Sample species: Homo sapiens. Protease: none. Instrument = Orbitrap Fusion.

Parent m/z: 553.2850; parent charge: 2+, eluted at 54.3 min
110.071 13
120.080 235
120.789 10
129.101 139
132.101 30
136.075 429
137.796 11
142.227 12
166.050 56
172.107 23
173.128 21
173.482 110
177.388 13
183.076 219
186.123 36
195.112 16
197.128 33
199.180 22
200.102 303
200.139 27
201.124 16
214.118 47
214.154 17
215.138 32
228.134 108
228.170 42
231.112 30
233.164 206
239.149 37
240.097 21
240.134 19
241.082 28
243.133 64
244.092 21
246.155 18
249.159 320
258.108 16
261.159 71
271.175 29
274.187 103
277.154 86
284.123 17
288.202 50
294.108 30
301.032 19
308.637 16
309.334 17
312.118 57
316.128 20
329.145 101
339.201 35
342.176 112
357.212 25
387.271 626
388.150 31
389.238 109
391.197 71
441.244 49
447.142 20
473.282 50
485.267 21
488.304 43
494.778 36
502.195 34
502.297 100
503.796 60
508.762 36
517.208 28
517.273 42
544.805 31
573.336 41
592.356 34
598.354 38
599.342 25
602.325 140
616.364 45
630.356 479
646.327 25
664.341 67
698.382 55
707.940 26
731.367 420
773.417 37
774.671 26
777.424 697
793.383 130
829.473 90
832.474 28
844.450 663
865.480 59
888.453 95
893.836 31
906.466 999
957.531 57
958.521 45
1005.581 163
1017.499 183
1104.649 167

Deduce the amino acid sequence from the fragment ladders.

From precursor m/z 553.2850 and charge 2+, the neutral mass comes to 1104.555 Da.

y series, reading in from the C-terminus, initial value water plus a proton (19.018):
y1 132.101: +113.083 = L/I
y2 288.202: +156.101 = R
y3 387.271: +99.069 = V
y4 502.297: +115.026 = D
y5 573.336: +71.039 = A
y6 630.356: +57.020 = G
y7 777.424: +147.068 = F
y8 906.466: +129.042 = E
From: last y ion; to: whole peptide (MH+); difference: 199.10 = possibly A + Q

Start at 1.007 (a proton) and follow the b series from the N-terminus:
b2 200.102: +199.095 = possibly A + Q
b3 329.145: +129.043 = E

Together the steps give <199.095>EFGADVRL, with each open stretch written as its mass. Each L may be isoleucine.

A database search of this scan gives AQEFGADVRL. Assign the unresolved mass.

- AQ: calculated 199.096, observed 199.095
The peptide's calculated mass is 1104.556 Da.

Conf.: near certain
Matched peaks:
y(8)	906.47
y(7)	777.42
y(3)	387.27
y(6)	630.36
b(2)	200.10
immonium F	120.08
b(2)-NH3	183.08
y(9)-NH3	1017.50
b(3)	329.15
y(4)	502.30
y(8)-H2O	888.45
b(3)-NH3	312.12
y(2)	288.20
y(5)	573.34
y(9)-H2O++	508.76
y(1)	132.10
y(2)-NH3	271.18
a(2)	172.11
int. QE-H2O	240.10
int. GAD	244.09
y(4)-NH3	485.27
int. QE	258.11
Further peaks fit a co-eluting peptide: YLNVQVKEL [z=2] - b(2) 277.15, y(3) 389.24, b(3) 391.20, y(4) 488.30, y(5) 616.36, y(7) 829.47